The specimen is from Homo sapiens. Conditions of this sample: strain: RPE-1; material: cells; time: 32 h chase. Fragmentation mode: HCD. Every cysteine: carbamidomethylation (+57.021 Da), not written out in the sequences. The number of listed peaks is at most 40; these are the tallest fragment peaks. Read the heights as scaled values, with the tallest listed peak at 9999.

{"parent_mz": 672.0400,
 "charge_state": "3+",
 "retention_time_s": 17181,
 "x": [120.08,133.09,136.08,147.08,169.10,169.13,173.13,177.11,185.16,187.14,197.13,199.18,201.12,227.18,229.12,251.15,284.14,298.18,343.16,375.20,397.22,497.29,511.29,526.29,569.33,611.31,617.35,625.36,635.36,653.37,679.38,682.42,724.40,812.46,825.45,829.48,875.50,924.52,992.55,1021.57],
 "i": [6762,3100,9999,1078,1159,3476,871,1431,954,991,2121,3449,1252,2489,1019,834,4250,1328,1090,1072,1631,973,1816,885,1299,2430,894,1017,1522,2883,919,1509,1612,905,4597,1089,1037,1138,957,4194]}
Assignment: IIVENLFYPVTLDVLHQ at M+1
Match probability: 0.90
Modifications: none | Explained intensity: 81% | Cleavages seen: 12 of 16 | Protein: Polypyrimidine tract-binding protein 1 (PTBP1, P26599) | Location: 186-202 | Species: Homo sapiens
Assigned peaks: 147.08 [y1], 284.14 [y2], 397.22 [y3], 611.31 [y5], 724.40 [y6], 825.45 [y7], 924.52 [y8], 1021.57 [y9], 511.29 [y9^2], 227.18 [b2], 569.33 [b5], 682.42 [b6], 829.48 [b7], 992.55 [b8], 812.46 [b7-17], 199.18 [a2], 169.13 [internal-PV-28], 173.13 [internal-VT-28], 197.13 [internal-PV], 201.12 [internal-VT], 229.12 [internal-VE], 251.15 [internal-LH], 298.18 [internal-PVT], 343.16 [internal-VEN], 375.20 [internal-NLF], 526.29 [internal-PVTLD], 625.36 [internal-PVTLDV], 120.08 [imm. F], 136.08 [imm. Y]